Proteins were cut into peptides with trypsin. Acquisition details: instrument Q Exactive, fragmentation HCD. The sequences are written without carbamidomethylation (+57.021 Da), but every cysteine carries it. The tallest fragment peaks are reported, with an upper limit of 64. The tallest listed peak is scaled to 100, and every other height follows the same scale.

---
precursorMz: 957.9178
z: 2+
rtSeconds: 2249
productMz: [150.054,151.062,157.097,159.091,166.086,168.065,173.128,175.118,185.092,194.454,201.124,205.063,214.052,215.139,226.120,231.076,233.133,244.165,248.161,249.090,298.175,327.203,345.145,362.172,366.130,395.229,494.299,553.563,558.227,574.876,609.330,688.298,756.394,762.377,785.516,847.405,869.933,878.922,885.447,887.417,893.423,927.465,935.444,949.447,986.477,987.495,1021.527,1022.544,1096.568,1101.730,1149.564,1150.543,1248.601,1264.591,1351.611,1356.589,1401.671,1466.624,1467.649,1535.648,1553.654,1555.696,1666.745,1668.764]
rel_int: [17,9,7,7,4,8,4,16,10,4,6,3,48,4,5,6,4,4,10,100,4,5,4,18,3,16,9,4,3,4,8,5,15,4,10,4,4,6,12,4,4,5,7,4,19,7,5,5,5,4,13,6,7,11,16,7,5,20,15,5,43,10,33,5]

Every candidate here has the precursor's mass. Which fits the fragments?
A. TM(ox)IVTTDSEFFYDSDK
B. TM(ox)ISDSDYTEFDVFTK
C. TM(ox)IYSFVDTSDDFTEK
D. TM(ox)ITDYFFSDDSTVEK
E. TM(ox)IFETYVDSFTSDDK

Choice B (TM(ox)ISDSDYTEFDVFTK). Matched b and y fragment ions: 4 for A, 15 for B, 4 for C, 4 for D and 4 for E.

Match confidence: 99%
Fragment annotation:
- 248.161: y2
- 395.229: y3
- 494.299: y4
- 609.330: y5
- 756.394: y6
- 885.447: y7
- 986.477: y8
- 1149.564: y9
- 1264.591: y10
- 1351.611: y11
- 1466.624: y12
- 1553.654: y13
- 1666.745: y14
- 249.090: b2
- 362.172: b3
- 1535.648: y13-H2O
- 185.092: b2-CH4SO
- 231.076: b2-H2O
- 298.175: b3-CH4SO
- 173.128: int. IS-CO
- 201.124: int. IS
- 366.130: int. SDY